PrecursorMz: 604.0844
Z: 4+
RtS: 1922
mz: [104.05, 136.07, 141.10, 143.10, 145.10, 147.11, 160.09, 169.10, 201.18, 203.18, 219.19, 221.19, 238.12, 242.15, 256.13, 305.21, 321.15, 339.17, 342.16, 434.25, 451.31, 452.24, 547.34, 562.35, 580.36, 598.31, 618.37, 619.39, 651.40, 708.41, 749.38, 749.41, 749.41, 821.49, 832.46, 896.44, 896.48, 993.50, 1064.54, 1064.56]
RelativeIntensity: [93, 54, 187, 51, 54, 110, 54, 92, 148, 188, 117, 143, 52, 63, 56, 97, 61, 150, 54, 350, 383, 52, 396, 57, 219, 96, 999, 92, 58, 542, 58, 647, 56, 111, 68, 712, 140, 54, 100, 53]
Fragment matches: {"618.37": "b3", "896.44": "b5", "708.41": "y4", "547.34": "b2", "451.31": "y1", "434.25": "b1", "580.36": "y2", "821.49": "y5", "1064.54": "b7", "305.21": "whole tag", "598.31": "int. PASTIQ", "104.05": "immonium M", "169.10": "int. PA", "242.15": "int. IQ", "651.40": "y3", "562.35": "y2-H2O", "749.41": "b4", "993.50": "b6"}
Ranked matches: {"[iTRAQ8plex]-ELAMM[Oxidation]PASTIQVLGAEK[iTRAQ8plex]": "very strong, 98%"}
Modified residues: an iTRAQ 8-plex tag on the N-terminus, oxidation on M5 and an iTRAQ 8-plex tag on K17
Monoisotopic mass: 2412.3218 Da
Mass error: -5.5 ppm
From protein: C/D box methylation guide ribonucleoprotein complex aNOP56 subunit (TEU_00595, A0A097QR59)
Location: 277-293
Organism: Thermococcus eurythermalis
Order not fixed by the main ion series: S8-V12

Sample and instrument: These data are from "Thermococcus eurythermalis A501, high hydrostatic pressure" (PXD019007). The biological source of the sample is Thermococcus eurythermalis. Cells lysed in urea/thiourea/CHAPS, reduced, alkylated, acetone precipitated, trypsin digested, 8-plex iTRAQ labelled, pooled, SCX fractionated into 20 fractions; nano-LC C18 35 min gradient, TripleTOF 5600 IDA. Recorded for this sample: strain: A501; material: cells; medium: Thermococcales rich medium; genome: CP008887-CP008888. The digesting enzyme was trypsin. Which instrument? TripleTOF 5600.